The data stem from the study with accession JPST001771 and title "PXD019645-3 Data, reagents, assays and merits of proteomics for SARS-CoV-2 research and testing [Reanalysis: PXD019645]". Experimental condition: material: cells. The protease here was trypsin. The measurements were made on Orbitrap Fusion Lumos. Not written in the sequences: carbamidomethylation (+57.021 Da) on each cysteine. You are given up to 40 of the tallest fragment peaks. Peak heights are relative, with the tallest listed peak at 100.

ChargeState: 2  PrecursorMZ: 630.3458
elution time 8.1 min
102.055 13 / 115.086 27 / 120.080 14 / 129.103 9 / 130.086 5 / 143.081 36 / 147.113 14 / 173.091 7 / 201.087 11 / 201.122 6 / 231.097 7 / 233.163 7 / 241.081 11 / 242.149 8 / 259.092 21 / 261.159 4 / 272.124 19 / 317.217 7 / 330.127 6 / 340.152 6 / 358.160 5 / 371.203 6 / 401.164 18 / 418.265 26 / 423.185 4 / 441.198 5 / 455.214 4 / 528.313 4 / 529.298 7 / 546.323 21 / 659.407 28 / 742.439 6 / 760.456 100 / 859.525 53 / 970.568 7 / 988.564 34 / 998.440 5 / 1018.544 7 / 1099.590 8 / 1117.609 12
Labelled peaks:
- immonium E, 102.06
- a2+, 115.09
- y1-H2O+, 129.10
- y1-NH3+, 130.09
- b2+, 143.08
- y1+, 147.11
- int. AE-CO, 173.09
- int. AE, 201.09
- int. VT, 201.12
- int. EE-CO, 231.10
- int. EE-H2O, 241.08
- int. LQ, 242.15
- int. EE, 259.09
- b3+, 272.12
- y3+, 317.22
- int. AEE, 330.13
- int. EEV-H2O, 340.15
- int. EEV, 358.16
- b4+, 401.16
- y4+, 418.27
- y5-H2O+, 528.31
- y5-NH3+, 529.30
- y5+, 546.32
- y6+, 659.41
- y7-H2O+, 742.44
- y7+, 760.46
- y8+, 859.53
- y9+, 988.56
- y10-H2O+, 1099.59
- y10+, 1117.61
Suggested sequence: AAEEVTLQTGIK - 0.99
Intensity explained: 90%
Observed mass: 1258.677 Da
Stretches of unproven order: G10-I11